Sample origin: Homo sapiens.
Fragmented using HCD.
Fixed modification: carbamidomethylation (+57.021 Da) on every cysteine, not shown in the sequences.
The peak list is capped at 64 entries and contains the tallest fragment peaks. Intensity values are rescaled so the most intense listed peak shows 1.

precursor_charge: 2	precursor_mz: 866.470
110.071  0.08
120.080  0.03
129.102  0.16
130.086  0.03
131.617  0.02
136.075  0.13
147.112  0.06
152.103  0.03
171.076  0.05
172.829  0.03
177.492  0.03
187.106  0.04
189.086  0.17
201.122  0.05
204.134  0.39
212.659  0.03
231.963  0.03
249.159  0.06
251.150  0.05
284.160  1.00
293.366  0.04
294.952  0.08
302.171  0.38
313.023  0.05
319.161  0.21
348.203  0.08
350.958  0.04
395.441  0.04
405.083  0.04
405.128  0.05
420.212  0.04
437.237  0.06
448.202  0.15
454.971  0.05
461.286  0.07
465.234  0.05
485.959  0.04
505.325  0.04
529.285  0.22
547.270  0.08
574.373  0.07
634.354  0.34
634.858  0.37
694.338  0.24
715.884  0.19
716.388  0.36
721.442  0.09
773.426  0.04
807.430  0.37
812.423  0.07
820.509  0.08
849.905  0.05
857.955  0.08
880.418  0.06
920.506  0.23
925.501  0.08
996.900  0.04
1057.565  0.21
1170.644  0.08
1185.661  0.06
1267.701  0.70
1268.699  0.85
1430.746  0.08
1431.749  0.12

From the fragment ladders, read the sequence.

Precursor: m/z 866.470; charge: 2+; neutral mass: 1730.925 Da.

Stepping through the y ions from the C-terminus, beginning from water plus a proton (19.018):
y1 147.112: +128.094 = K
y2 204.134: +57.022 = G
y3 319.161: +115.027 = D
y4 448.202: +129.041 = E
y5 547.270: +99.068 = V
y6 694.338: +147.068 = F
y8 920.506: +226.168 = perhaps L/I + L/I
y9 1057.565: +137.059 = H
y10 1170.644: +113.079 = L/I
y11 1267.701: +97.057 = P
From the last y ion to the whole peptide (MH+): 464.23 = a gap that this step does not resolve

The b ions, taken from the N-terminus, build up from a proton (1.007):
b2 189.086: +188.079 = possibly G + M, or S + T (order not shown)
b3 302.171: +113.085 = L/I
b4 465.234: +163.063 = Y
b? 812.423: +347.189 = a gap that this step does not resolve
b? 1185.661: +373.238 = a gap that this step does not resolve

Sequence with mass gaps: <188.079>LYPLH<226.168>FVEDGK. I and L are not distinguished.

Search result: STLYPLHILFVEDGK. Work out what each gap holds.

188.079 = ST (calculated 188.080)
226.168 = IL (calculated 226.168)
Calculated mass 1730.924 Da; observed 1730.925 Da.

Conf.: almost certain
Fragment ions: 147.112 -> y1 +K | 204.134 -> y2 +G | 319.161 -> y3 +D | 448.202 -> y4 +E | 547.270 -> y5 +V | 694.338 -> y6 +F | 920.506 -> y8 +IL | 1057.565 -> y9 +H | 529.285 -> y9^2 | 1170.644 -> y10 +L | 1267.701 -> y11 +P | 634.354 -> y11^2 | 715.884 -> y12^2 +Y | 189.086 -> b2 +ST | 302.171 -> b3 +L | 465.234 -> b4 +Y | 812.423 -> b7 +PLH | 1185.661 -> b10 +ILF | 129.102 -> y1-H2O | 130.086 -> y1-NH3 | 187.106 -> y2-NH3 | 171.076 -> b2-H2O | 284.160 -> b3-H2O | 437.237 -> a4 | 857.955 -> precursor-NH3^2 | 251.150 -> LH internal | 348.203 -> PLH internal | 461.286 -> PLHI internal | 574.373 -> PLHIL internal | 721.442 -> PLHILF internal | 110.071 -> imm. H | 120.080 -> imm. F | 136.075 -> imm. Y | 634.858 -> y11^2 13C | 1268.699 -> y11 13C